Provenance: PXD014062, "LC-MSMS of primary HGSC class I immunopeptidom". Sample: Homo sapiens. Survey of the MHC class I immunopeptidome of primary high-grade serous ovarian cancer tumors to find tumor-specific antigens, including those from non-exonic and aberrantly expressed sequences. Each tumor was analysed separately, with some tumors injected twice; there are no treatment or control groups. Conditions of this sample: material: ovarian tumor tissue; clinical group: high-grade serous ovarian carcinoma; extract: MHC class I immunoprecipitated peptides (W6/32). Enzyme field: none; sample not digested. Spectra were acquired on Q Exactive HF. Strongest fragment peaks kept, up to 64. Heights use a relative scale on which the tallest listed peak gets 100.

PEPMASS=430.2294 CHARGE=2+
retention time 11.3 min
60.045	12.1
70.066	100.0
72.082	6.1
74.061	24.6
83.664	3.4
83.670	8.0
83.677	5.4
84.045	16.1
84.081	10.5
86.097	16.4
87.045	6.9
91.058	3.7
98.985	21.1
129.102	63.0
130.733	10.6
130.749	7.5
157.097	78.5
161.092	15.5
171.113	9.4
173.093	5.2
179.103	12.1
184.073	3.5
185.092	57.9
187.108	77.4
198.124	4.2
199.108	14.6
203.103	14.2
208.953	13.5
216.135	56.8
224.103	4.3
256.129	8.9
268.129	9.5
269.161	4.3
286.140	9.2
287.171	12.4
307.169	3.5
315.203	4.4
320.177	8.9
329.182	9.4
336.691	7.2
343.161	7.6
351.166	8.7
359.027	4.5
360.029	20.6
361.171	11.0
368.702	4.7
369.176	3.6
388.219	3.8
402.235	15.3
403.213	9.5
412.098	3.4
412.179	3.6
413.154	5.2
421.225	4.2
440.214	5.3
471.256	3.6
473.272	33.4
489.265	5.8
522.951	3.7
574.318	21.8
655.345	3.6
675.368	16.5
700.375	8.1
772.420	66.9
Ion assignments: [(187.108, "y2+ +PA"), (315.203, "y3+ +K"), (402.235, "y4+ +S"), (473.272, "y5+ +A"), (574.318, "y6+ +T"), (675.368, "y7+ +T"), (772.420, "y8+ +P"), (185.092, "b2+ +SP"), (286.140, "b3+ +T"), (329.182, "y7-H2O++"), (268.129, "b3-H2O+"), (369.176, "b4-H2O+"), (440.214, "b5-H2O+"), (655.345, "b7-H2O+"), (60.045, "a1+"), (157.097, "a2+"), (421.225, "precursor-H2O++"), (171.113, "int. PT-CO"), (173.093, "int. TA"), (198.124, "int. SK-H2O"), (199.108, "int. PT"), (203.103, "int. TT"), (216.135, "int. SK"), (269.161, "int. ASK-H2O"), (287.171, "int. ASK"), (361.171, "int. TTAS"), (388.219, "int. TASK"), (70.066, "imm(P)"), (74.061, "imm(T)"), (84.081, "imm(K-NH3)")]
Call: SPTTASKPA
Assignment confidence: very strong, 99%
Molecular formula: C36H62N10O14; Monoisotopic mass: 858.4447 Da; Error: -0.5 ppm; Bond coverage: 7 of 8; Protein: Zinc finger and BTB domain-containing protein 11 (ZBTB11, O95625); Taxon: Homo sapiens